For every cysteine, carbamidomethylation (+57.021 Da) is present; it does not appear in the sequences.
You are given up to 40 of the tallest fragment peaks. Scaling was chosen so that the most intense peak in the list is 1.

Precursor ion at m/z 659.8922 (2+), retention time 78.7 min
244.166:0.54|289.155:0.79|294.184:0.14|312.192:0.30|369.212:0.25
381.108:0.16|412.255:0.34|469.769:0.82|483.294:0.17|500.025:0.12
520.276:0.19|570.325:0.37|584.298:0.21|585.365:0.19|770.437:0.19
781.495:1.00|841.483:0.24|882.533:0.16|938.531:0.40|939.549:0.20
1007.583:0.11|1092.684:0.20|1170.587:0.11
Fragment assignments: 585.365 y4; 781.495 y6; 882.533 y7; 1092.684 y9; 520.276 b5-H2O; 294.184 int. PVP; 312.192 int. PLT
Suggested sequence: EPPLTPVPLK[+72.0211]R - uncertain
Precursor neutral mass: 1317.770 Da

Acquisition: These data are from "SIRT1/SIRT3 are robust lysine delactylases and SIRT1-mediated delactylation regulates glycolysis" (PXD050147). The sample originates from Homo sapiens. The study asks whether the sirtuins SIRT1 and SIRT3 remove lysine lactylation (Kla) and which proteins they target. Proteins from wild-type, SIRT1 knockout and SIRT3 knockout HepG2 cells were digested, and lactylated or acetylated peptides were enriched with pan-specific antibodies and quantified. The sample: strain: HepG2; material: cells; health: hepatoblastoma; genotype: SIRT1 knockout; extract: lysine lactylation peptide enrichment (pan anti-Kla). Cleaved with trypsin. Instrument and fragmentation method: Q Exactive HF, HCD.